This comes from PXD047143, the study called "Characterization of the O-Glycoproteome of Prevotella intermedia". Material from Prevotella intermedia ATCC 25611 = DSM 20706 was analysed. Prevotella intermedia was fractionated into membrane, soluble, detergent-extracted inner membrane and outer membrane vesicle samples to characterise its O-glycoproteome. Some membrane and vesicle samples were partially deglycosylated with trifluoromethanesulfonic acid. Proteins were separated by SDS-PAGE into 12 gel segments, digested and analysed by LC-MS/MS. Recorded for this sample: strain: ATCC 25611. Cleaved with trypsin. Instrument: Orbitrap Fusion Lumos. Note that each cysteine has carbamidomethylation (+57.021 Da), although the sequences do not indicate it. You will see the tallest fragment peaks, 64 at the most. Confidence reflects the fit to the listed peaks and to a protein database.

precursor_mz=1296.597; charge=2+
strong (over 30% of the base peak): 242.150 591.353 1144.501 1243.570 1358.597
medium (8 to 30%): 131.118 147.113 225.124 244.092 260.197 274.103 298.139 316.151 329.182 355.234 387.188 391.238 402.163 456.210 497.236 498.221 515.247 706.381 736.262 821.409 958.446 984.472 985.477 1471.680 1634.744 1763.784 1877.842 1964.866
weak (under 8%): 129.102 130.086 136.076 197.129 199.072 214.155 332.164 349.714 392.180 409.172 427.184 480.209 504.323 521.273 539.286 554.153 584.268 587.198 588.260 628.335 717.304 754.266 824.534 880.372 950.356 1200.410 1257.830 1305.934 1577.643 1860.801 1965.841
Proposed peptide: IQLSDASNEYIDVCYDDSLMLK
Est. probability: 0.99
Mods: only the fixed ones; Elemental formula: C111H174N26O41S2; Calculated monoisotopic mass: 2591.1771 Da; Intensity explained: 79%; Backbone bonds with an ion: 18 of 21; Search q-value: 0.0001; Neutral mass: 2591.179 Da; Order taken from the database: I1-Q2, S4-A6
Peak assignments: 147.113 [y1 +K], 260.197 [y2 +L], 391.238 [y3 +M], 504.323 [y4 +L], 591.353 [y5 +S], 706.381 [y6 +D], 821.409 [y7 +D], 984.472 [y8 +Y], 1144.501 [y9 +C], 1243.570 [y10 +V], 1358.597 [y11 +D], 1471.680 [y12 +I], 1634.744 [y13 +Y], 1763.784 [y14 +E], 1877.842 [y15 +N], 1964.866 [y16 +S], 242.150 [b2 +IQ], 355.234 [b3 +L], 628.335 [b6 +SDA], 958.446 [b9 +SNE], 129.102 [y1-H2O], 130.086 [y1-NH3], 1860.801 [y15-NH3], 225.124 [b2-NH3], 539.286 [b5-H2O], 214.155 [a2], 244.092 [int(NE)], 274.103 [int(SDA)], 298.139 [int(LSD-H2O)], 316.151 [int(LSD)], 329.182 [int(QLS)], 332.164 [int(SLM)], 387.188 [int(LSDA)], 392.180 [int(YID)], 402.163 [int(ASNE)], 554.153 [int(CYDD)], 136.076 [imm(Y)], 985.477 [y8 13C]